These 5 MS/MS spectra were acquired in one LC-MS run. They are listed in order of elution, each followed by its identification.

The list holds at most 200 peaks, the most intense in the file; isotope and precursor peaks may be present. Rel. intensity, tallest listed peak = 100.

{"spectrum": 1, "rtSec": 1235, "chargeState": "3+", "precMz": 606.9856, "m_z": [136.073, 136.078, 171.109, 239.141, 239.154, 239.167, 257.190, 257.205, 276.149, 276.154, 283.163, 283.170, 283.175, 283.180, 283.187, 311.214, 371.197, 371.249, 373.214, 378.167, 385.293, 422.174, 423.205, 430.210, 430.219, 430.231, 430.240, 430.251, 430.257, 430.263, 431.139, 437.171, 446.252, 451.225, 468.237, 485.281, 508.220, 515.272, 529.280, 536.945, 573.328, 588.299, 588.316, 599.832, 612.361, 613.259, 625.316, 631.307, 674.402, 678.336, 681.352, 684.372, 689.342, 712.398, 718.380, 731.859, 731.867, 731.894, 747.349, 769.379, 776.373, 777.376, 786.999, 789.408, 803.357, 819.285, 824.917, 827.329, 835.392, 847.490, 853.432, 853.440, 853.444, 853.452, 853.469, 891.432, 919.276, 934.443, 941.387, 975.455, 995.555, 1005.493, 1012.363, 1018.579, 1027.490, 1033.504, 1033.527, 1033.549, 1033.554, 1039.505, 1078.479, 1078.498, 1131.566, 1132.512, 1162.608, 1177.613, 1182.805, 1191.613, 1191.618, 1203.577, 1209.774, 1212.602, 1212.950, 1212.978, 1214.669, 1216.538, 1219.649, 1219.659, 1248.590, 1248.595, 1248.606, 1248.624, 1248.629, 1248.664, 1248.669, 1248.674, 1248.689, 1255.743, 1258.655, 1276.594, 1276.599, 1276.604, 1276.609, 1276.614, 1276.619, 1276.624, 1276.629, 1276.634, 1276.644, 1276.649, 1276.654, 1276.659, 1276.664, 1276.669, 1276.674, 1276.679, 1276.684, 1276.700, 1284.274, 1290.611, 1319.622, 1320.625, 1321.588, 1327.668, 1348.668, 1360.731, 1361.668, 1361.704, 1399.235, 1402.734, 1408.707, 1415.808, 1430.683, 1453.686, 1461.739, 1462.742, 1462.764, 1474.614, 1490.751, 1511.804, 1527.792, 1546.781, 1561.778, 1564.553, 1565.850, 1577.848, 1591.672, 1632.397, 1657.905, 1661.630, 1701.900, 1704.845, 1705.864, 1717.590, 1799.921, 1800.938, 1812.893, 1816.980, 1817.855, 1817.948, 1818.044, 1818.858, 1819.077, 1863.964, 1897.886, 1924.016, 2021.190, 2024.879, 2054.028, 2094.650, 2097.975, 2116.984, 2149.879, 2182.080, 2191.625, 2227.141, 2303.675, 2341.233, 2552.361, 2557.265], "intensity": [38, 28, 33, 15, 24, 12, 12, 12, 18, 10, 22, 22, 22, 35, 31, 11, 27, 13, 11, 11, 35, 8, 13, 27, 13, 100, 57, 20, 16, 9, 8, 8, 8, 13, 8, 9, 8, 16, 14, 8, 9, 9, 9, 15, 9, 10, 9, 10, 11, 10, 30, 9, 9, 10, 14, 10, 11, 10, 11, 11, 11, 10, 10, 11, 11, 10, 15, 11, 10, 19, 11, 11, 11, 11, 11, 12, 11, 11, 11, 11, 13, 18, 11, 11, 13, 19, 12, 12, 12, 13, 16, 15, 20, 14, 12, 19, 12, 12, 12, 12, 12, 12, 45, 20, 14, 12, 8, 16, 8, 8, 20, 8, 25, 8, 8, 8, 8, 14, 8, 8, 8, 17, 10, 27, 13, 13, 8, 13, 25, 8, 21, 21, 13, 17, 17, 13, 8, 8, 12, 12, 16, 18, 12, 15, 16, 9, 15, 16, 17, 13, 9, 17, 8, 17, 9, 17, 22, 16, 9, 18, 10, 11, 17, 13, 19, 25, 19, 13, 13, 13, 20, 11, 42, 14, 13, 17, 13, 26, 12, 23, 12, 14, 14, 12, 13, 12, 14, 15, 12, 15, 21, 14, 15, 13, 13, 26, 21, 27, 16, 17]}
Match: IGSVTWFRDEVVPGKE
Assignment confidence: very likely, 90%
Alternatives: none
Modifications: none
Peak identities:
- y2, 276.149
- y4, 430.231
- y5, 529.280
- y10^2+, 588.299
- y11, 1361.668
- y11^2+, 681.352
- y12, 1462.742
- y12^2+, 731.867
- y13, 1561.778
- y14^2+, 824.917
- y15, 1705.864
- y15^2+, 853.432
- b2, 171.109
- b10, 1191.613
- b11, 1290.611

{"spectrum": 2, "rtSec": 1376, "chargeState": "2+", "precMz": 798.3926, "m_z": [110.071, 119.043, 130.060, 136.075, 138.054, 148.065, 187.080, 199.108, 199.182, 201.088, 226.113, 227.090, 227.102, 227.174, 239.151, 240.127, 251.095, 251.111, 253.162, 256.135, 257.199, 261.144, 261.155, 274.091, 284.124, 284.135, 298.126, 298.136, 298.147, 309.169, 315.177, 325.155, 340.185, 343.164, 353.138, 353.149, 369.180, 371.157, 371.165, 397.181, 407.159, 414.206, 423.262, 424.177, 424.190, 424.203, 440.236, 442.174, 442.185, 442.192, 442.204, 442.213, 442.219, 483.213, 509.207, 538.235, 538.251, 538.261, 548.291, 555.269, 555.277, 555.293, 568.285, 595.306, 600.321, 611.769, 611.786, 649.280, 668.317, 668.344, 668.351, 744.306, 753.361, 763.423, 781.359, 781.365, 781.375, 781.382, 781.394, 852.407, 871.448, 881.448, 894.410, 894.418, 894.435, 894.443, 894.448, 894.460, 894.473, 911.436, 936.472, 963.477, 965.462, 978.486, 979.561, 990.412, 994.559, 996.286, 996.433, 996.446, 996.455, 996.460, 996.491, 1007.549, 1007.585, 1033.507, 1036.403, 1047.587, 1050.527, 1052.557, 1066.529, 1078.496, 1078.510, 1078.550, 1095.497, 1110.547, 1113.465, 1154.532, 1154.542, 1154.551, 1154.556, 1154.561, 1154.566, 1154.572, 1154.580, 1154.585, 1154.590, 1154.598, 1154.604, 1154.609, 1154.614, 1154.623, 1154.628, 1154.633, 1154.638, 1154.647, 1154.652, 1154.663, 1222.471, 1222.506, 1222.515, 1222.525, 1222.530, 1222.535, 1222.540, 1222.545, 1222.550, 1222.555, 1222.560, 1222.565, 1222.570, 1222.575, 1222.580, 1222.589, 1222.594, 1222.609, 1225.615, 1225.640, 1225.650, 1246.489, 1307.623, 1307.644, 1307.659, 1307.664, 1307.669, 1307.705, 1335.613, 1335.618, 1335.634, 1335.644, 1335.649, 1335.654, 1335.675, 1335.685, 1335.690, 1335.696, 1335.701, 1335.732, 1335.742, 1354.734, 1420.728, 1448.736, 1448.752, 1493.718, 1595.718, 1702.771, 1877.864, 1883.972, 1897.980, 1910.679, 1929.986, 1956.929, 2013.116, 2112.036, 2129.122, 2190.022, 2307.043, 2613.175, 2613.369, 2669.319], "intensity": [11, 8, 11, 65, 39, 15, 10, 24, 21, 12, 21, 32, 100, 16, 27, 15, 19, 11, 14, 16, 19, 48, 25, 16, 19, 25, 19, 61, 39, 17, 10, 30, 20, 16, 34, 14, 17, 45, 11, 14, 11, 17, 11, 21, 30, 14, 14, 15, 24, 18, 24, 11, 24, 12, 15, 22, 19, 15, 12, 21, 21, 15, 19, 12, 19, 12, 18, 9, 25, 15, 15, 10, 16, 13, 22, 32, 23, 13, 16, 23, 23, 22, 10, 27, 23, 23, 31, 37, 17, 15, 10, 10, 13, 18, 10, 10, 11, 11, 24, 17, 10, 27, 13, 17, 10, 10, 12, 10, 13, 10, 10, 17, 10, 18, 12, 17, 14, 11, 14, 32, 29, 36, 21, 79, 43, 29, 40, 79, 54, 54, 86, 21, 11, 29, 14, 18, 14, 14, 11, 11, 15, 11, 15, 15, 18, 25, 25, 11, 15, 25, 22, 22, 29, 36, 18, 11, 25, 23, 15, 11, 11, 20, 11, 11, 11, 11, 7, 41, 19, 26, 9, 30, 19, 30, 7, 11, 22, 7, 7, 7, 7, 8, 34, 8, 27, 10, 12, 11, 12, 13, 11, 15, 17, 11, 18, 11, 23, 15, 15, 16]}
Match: SGPEAPWRDPELLE
Assignment confidence: near certain, 99%
Alternatives: none
Modifications: none
Peak identities:
- y1, 148.065
- y2, 261.144
- y5, 600.321
- y7, 871.448
- y9, 1154.585
- y10, 1225.615
- b4, 371.157
- b5, 442.192
- b8, 881.448
- b9, 996.460
- b11, 1222.550
- b11^2+, 611.786
- b12, 1335.634
- b12^2+, 668.317
- b13, 1448.752
- b4-18, 353.138
- b5-18, 424.177
- b10-18^2+, 538.251
- a4, 343.164
- a12, 1307.644
- a13, 1420.728

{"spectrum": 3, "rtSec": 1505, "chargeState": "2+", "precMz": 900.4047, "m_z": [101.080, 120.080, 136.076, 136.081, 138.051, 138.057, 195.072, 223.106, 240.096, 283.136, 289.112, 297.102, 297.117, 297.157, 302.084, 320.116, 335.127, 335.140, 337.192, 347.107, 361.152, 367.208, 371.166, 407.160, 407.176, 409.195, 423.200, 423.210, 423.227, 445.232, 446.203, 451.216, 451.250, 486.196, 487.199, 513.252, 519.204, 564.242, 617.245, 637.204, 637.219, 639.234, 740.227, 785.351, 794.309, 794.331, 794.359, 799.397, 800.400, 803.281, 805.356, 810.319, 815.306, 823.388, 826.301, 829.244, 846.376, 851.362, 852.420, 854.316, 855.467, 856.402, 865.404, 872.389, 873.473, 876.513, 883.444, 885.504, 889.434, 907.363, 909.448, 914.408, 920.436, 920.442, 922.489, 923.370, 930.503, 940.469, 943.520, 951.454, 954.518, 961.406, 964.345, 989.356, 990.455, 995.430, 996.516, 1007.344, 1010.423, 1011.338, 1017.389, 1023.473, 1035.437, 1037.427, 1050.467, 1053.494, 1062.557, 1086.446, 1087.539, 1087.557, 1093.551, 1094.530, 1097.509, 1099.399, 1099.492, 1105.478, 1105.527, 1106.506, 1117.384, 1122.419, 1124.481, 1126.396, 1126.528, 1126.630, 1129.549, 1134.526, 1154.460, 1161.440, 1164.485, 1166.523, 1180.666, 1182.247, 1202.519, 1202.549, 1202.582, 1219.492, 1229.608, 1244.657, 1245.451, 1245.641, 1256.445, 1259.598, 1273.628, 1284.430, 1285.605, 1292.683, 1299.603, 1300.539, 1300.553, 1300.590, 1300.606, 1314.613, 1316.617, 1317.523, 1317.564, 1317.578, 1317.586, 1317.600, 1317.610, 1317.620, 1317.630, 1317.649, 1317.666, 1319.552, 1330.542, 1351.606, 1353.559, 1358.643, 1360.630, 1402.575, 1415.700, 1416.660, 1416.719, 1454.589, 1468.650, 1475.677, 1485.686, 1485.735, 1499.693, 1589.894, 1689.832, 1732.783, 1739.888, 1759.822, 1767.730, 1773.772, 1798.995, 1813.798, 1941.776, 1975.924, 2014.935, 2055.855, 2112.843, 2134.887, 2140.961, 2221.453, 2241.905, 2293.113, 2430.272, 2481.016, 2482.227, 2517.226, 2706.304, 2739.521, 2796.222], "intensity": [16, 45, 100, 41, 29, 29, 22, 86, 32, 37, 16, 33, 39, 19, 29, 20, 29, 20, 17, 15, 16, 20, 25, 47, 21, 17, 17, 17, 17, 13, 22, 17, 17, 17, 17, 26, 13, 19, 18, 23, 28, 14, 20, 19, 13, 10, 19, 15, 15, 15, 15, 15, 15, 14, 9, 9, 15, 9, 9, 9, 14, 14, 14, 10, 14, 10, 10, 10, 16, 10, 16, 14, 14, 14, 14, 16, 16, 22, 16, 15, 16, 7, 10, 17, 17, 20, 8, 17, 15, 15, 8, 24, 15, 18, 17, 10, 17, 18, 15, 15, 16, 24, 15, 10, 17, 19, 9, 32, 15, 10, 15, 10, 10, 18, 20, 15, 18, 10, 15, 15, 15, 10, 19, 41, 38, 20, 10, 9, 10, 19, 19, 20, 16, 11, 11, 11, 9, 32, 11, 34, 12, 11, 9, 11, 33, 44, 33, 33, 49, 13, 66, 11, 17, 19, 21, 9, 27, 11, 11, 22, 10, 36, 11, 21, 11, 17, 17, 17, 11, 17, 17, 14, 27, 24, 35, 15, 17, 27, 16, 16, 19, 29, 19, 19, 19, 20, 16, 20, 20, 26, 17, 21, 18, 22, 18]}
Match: NPAQIREMFDDVSYD
Assignment confidence: very likely, 90%
Alternatives: none
Modifications: none
Peak identities:
- y2, 297.102
- b3, 283.136
- b8, 940.469
- b9, 1087.539
- b10, 1202.549
- b11, 1317.586
- b12, 1416.660
- y12-18, 1499.693
- b2-17, 195.072
- b11-18, 1299.603
- b11-17, 1300.539
- b13-18, 1485.686
- imm(F), 120.080
- imm(Y), 136.076

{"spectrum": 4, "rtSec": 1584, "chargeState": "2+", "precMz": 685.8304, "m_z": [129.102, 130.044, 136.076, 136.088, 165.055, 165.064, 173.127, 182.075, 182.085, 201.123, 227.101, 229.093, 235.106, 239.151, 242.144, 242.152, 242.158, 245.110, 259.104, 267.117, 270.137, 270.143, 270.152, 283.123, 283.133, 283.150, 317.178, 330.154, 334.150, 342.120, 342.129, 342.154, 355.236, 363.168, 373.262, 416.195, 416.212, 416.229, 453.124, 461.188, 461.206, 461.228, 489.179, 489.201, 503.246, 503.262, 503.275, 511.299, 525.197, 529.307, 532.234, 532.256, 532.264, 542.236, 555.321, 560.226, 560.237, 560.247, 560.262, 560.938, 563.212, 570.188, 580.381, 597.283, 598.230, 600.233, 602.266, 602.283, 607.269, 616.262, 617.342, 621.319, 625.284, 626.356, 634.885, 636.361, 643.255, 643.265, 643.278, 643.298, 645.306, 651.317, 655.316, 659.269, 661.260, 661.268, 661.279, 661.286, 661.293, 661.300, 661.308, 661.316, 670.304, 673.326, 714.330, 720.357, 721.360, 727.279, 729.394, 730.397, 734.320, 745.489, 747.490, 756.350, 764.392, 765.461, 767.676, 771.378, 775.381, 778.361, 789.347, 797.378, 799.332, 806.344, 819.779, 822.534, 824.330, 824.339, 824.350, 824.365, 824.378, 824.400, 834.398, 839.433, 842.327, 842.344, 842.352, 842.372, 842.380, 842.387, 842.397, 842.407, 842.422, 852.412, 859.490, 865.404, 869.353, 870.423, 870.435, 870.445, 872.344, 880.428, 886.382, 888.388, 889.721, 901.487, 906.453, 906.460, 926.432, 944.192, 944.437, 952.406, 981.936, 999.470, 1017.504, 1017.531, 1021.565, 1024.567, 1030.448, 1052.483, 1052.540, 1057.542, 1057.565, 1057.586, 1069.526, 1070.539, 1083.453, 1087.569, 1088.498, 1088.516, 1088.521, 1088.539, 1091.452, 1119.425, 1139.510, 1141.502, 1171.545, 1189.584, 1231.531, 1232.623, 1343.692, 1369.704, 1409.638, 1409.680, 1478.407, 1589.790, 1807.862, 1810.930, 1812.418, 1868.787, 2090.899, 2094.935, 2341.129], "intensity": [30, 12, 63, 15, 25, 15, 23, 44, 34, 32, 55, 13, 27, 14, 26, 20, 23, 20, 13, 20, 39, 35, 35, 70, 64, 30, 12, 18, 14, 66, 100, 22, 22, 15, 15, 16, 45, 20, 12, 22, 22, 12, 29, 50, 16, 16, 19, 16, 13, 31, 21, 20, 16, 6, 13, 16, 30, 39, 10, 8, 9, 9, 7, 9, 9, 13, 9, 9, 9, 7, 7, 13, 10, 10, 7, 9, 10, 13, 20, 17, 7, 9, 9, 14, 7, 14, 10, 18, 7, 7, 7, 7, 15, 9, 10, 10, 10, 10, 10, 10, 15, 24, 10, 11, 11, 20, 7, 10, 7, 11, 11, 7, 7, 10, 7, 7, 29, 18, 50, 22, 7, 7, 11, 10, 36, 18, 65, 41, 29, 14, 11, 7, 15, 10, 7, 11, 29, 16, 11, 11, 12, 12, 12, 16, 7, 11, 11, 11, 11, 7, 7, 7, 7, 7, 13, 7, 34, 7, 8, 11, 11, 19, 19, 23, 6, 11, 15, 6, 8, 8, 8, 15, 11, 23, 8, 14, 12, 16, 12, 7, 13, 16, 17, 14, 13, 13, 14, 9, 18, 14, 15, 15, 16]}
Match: ISSLQPEDFATY
Assignment confidence: near certain, 99%
Alternatives: none
Modifications: none
Peak identities:
- y1, 182.085
- y2, 283.133
- y5, 616.262
- y7, 842.352
- b2, 201.123
- b5, 529.307
- b6, 626.356
- b8, 870.423
- b9, 1017.504
- b10, 1088.539
- b11, 1189.584
- y7-18, 824.350
- y8-18, 952.406
- b3-18, 270.143
- b5-18, 511.299
- b8-18, 852.412
- b9-18, 999.470
- b10-18, 1070.539
- b11-18, 1171.545
- a2, 173.127
- imm(Y), 136.076

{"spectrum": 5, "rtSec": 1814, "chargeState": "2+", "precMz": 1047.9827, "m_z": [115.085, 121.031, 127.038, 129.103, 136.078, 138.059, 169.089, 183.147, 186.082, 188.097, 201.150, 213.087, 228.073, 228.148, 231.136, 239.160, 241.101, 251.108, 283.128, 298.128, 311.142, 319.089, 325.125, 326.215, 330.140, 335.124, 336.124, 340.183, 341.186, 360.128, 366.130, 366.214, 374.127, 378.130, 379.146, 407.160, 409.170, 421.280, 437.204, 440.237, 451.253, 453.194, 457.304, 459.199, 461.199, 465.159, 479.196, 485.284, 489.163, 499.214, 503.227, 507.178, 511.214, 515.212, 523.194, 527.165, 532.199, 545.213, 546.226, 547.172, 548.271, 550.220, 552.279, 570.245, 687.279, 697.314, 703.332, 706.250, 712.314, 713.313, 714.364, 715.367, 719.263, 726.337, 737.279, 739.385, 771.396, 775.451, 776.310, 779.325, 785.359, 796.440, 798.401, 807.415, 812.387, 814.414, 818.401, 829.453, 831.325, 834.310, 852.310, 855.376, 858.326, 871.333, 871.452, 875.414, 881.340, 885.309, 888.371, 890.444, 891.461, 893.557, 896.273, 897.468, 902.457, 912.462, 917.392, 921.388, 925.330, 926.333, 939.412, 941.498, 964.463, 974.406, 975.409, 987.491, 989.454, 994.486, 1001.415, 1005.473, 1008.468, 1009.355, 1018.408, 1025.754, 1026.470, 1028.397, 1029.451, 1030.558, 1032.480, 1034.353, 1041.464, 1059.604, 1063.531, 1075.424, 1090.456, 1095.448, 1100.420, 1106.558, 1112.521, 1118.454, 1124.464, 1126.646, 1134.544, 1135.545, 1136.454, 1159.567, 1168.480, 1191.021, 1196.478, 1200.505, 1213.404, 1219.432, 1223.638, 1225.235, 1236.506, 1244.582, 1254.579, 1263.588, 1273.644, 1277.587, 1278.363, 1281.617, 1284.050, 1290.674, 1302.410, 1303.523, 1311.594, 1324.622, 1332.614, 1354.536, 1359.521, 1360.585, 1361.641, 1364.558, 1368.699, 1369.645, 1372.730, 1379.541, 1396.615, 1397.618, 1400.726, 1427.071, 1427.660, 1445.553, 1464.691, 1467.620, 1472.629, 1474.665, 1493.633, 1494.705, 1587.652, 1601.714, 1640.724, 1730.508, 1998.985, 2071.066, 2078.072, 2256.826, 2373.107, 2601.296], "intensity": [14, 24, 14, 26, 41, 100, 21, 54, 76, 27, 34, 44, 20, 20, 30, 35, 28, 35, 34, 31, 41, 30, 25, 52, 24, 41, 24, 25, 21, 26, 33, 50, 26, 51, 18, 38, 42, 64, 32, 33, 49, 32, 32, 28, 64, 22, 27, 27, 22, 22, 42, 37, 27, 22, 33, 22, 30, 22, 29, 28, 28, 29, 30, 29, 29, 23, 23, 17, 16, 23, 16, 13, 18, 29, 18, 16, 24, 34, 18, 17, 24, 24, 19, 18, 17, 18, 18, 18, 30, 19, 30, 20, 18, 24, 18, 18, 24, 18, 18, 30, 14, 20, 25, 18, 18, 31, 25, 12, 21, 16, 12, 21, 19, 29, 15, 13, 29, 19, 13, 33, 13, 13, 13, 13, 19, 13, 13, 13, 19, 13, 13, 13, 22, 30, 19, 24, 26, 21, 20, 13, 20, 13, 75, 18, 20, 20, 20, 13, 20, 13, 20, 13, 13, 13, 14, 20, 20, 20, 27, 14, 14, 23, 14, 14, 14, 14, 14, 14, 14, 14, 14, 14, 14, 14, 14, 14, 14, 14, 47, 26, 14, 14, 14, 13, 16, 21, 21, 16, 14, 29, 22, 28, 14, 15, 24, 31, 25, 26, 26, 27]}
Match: KVLATDFDDEFDDEEPLP
Assignment confidence: very likely, 90%
Alternatives: none
Modifications: none
Peak identities:
- y3, 326.215
- y9, 1090.456
- y12, 1467.620
- b7, 775.451
- b8, 890.444
- b9, 1005.473
- b10, 1134.544
- b11, 1281.617
- b12, 1396.615
- b14, 1640.724
- b9-18, 987.491
- b11-18, 1263.588
- b13-18, 1493.633
- b13-17, 1494.705
- a10, 1106.558
- b8 isotope, 891.461
- b10 isotope, 1135.545
- b12 isotope, 1397.618

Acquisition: The biological material was derived from Homo sapiens. The sample: run type: fraction series; strain: IHW09004; material: HLA-homozygous B lymphoblastoid cells; medium: RPMI with 15% fetal bovine serum and sodium pyruvate; extract: HLA-DQ-bound peptides (SPVL3 antibody affinity eluate); fraction: RP-HPLC fraction 23. Take into account that no protease digestion was applied to these peptides. Instrument: TripleTOF 5600.